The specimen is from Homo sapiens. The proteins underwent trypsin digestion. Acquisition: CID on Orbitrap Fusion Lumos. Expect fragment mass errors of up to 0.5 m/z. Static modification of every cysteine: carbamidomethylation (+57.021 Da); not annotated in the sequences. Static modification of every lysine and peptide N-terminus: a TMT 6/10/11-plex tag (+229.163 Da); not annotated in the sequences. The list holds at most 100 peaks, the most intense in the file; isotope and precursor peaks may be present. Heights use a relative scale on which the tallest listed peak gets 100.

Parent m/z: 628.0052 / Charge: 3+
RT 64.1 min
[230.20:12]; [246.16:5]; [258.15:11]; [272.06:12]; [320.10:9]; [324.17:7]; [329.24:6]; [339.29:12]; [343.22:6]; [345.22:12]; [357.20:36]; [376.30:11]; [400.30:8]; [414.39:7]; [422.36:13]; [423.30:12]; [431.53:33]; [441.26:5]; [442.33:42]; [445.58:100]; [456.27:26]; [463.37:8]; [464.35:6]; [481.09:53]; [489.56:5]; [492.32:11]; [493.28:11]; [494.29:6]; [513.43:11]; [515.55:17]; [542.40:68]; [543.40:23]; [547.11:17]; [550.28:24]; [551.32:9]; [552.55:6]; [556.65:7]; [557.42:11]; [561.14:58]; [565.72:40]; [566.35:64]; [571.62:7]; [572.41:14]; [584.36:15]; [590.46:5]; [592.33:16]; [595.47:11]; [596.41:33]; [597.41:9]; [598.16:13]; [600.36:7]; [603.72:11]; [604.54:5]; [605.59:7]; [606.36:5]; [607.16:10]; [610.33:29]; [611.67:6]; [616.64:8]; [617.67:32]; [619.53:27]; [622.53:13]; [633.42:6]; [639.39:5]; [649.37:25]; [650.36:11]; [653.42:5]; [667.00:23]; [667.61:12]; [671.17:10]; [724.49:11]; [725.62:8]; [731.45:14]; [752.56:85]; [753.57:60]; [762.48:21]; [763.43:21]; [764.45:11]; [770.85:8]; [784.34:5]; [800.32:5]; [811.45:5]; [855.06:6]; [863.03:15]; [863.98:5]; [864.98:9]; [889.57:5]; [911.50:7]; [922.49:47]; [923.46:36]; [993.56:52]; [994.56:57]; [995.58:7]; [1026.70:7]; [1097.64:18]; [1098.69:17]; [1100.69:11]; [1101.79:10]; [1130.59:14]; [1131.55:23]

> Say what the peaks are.
y3 +CSR 422.36
y4 +Q 550.28
y5 +V 649.37
y6 +L 762.48
y7 +C 922.49
y8 +A 993.56
y9 +H 1130.59
y9^2 565.72
y11^2 +PL 671.17
b1 +L 343.22
b2 +A 414.39
b3 +Q 542.40
b4 +P 639.39
b5 +L 752.56
b6 +H 889.57
b6^2 445.58
b7^2 +A 481.09
b8^2 +C 561.14
b9^2 +L 617.67
b10^2 +V 667.00
b3 M+1 543.40
y4 M+1 551.32
y5 M+1 650.36

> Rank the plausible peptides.
LAQPLHACLVQCSR
Chance of being right: 99%
Not ruled out: n/a

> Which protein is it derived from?
Separin (ESPL1, Q14674), residues 120 to 133.

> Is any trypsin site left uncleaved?
None present.